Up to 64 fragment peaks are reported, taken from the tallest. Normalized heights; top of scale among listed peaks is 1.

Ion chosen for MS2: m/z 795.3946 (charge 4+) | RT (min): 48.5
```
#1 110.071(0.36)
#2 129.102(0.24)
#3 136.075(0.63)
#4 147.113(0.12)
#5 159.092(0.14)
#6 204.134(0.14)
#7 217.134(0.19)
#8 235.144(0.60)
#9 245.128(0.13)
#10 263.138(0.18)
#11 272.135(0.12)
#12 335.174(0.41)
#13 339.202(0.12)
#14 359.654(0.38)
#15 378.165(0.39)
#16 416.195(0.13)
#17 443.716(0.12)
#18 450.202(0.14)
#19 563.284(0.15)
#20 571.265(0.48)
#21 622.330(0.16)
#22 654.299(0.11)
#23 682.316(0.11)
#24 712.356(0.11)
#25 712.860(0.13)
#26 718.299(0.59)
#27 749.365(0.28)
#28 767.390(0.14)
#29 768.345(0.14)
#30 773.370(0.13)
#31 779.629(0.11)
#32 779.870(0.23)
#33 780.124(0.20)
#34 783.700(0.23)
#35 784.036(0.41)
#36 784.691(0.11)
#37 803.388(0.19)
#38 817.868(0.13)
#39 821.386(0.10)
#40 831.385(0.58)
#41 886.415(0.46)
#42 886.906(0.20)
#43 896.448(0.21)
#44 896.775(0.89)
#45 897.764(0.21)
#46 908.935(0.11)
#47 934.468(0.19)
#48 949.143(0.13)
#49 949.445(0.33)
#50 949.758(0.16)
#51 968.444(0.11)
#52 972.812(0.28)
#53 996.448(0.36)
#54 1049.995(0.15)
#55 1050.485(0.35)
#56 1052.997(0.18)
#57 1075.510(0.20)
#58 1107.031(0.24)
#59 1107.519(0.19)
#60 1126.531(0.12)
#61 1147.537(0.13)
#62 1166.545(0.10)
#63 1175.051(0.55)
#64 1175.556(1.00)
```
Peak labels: 712.860 y12++; 949.445 y16++; 1050.485 y18++ +SD; 1107.031 y19++ +I; 1175.556 y20++ +H; 784.036 y20+++; 896.775 y23+++ +PLQ; 934.468 y24+++ +I; 972.812 y25+++ +D; 263.138 b2 +YV; 378.165 b3 +D; 821.386 y7-H2O; 1166.545 y20-H2O++; 245.128 b2-H2O; 235.144 a2; 110.071 imm. H; 136.075 imm. Y
Best candidate: YVDIPLQHISDNMLDAMQRVTDGDYIR (85%)
Theoretical neutral mass: 3177.5223 Da
Precursor mass error: +8.5 ppm
Matched intensity: 39%
Backbone bonds with an ion: 8 of 26
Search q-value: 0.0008
Protein match: Ribosomal protein uS12 methylthiotransferase RimO (rimO, A0AAP8NMP4)
Residues: 278-304
Order taken from the database: Y1-V2, P5-Q7, S10-D11, N12-D15, A16-R27

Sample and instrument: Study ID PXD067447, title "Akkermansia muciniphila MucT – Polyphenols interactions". The origin of the sample is Akkermansia muciniphila ATCC BAA-835. Experimental condition: strain: MucT (ATCC BAA-835); material: cells; medium: basal medium; treatment: vehicle control; time: 12 h. The proteins underwent trypsin digestion. Fragment spectra were generated by HCD and measured on Orbitrap Exploris 480.